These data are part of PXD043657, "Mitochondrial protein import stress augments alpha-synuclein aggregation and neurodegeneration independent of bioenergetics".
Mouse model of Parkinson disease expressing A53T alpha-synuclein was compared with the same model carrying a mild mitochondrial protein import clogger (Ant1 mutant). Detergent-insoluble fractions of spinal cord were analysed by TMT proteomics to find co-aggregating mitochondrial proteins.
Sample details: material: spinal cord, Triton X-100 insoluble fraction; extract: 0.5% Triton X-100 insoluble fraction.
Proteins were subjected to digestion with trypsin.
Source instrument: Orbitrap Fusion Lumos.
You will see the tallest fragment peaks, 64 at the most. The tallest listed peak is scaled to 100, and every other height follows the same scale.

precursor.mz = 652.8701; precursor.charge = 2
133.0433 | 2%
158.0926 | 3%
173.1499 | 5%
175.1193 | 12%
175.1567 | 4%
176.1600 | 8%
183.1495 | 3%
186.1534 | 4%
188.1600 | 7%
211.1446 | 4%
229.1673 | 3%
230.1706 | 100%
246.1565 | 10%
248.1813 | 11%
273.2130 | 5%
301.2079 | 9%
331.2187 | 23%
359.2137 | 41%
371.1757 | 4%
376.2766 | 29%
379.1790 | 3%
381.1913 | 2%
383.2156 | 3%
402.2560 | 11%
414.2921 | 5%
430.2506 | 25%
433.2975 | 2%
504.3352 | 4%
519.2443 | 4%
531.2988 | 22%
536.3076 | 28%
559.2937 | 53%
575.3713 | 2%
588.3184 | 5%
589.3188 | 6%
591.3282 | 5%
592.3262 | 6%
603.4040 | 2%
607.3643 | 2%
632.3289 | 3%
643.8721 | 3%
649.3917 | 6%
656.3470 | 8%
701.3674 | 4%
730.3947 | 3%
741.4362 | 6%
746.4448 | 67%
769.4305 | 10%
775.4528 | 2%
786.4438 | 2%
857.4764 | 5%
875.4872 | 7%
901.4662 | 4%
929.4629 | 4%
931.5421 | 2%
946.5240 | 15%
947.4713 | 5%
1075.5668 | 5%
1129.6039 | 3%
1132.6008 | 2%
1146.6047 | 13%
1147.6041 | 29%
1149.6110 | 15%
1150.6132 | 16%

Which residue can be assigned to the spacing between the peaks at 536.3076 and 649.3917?
Here the gap is 113.0841, a match for leucine or isoleucine (L/I) with its residue mass of 113.0841.

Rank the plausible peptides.
- [TMT6plex]-EAEPLC[Carbamidomethyl]K[TMT6plex] | near certain, 99%

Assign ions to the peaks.
mz,ion
133.0433,imm(C(cam))
183.1495,int PL-CO
211.1446,int PL
230.1706,intact tag
331.2187,a1
359.2137,b1
371.1757,int PLC[Carbamidomethyl]
376.2766,y1
402.2560,a2
430.2506,b2
531.2988,a3
536.3076,y2
559.2937,b3
649.3917,y3
656.3470,b4
741.4362,a5
746.4448,y4
769.4305,b5
857.4764,y5-H2O
875.4872,y5
901.4662,a6
929.4629,b6
946.5240,y6

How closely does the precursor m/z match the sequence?
Against the calculated m/z of 652.8679, the error is +3.4 ppm.

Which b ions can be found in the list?
b1, b2, b3, b4, b5 and b6.

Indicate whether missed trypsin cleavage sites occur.
No site was missed.